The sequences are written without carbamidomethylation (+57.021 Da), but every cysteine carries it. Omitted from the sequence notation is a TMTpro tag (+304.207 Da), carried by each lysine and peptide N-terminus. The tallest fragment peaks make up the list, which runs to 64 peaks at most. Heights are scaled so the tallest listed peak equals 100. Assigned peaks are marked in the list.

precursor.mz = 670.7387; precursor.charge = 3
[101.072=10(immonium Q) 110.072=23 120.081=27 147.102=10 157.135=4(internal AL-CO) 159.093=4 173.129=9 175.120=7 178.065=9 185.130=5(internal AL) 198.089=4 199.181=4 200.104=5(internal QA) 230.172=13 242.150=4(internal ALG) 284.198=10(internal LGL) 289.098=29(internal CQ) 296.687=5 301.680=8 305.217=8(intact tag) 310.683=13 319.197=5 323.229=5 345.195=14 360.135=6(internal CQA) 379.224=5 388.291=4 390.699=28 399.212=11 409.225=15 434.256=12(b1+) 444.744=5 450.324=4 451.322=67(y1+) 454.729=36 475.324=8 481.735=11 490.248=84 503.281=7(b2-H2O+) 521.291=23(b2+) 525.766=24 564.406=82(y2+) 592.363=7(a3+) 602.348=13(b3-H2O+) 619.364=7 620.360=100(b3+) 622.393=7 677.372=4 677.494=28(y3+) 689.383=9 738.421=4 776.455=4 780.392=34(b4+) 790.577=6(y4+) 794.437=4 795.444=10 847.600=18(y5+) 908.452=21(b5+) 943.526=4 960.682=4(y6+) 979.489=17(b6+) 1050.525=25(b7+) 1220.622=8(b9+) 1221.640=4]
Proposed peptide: ESVCQAALGLILK - 99%
Mods: only the fixed ones | Precursor mass error: +5.1 ppm | Matched intensity: 55% | Bond coverage: 12 of 12 | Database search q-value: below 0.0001 | From protein: Methylcrotonoyl-CoA carboxylase subunit alpha, mitochondrial (Mccc1, Q99MR8) | Position in protein: 502-514 | Order not fixed by the main ion series: none

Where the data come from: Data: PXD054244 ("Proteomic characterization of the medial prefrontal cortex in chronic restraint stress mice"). The sample originates from Mus musculus. Recorded for this sample: material: medial prefrontal cortex. The peptides come from proteins digested with trypsin. The instrument was Orbitrap Fusion Lumos.